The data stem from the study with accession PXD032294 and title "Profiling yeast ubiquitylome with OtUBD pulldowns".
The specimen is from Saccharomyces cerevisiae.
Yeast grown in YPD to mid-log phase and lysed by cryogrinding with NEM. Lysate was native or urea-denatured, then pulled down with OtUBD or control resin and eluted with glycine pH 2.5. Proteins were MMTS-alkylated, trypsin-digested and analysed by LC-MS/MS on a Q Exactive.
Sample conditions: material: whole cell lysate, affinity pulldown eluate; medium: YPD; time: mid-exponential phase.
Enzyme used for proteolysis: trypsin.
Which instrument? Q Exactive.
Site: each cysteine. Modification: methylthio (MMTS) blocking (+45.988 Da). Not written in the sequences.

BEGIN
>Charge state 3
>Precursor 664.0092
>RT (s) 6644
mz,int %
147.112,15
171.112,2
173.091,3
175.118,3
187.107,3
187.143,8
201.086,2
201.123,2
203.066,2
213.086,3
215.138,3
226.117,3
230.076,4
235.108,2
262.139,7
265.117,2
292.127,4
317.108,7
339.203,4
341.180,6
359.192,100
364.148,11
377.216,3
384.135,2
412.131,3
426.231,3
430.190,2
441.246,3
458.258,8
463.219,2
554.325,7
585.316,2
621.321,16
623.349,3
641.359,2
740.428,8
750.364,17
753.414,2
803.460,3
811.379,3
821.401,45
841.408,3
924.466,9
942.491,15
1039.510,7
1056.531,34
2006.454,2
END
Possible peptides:
- KSPQLSVSDNIAEYVPDK - 0.99
Modifications: none | Chemical formula: C87H140N22O31 | Matched intensity: 89% | Cleavages seen: 13 of 17 | Organism: Saccharomyces cerevisiae | Order not fixed by the main ion series: K1-Q4, S8-D9
Peaks accounted for:
* 359.192 = y(3)
* 821.401 = y(7)
* 1056.531 = b(10)
* 750.364 = y(6)
* 621.321 = y(5)
* 942.491 = b(9)
* 147.112 = y(1)
* 364.148 = int(AEY)
* 924.466 = b(9)-H2O
* 458.258 = y(4)
* 740.428 = b(7)
* 262.139 = y(2)
* 1039.510 = b(10)-NH3
* 317.108 = int(SDN)
* 554.325 = b(5)
* 341.180 = y(3)-H2O
* 339.203 = int(PQL)
* 230.076 = int(DN)
* 213.086 = int(PD)
* 226.117 = int(PQ)
* 623.349 = b(6)-H2O
* 187.107 = int(SV)
* 426.231 = int(SPQL)
* 441.246 = b(4)
* 173.091 = int(AE-CO)
* 585.316 = b(11)^2
* 430.190 = int(SDNI)
* 201.086 = int(AE)
* 201.123 = int(LS)
* 641.359 = b(6)
* 203.066 = int(SD)
* 463.219 = int(AEYV)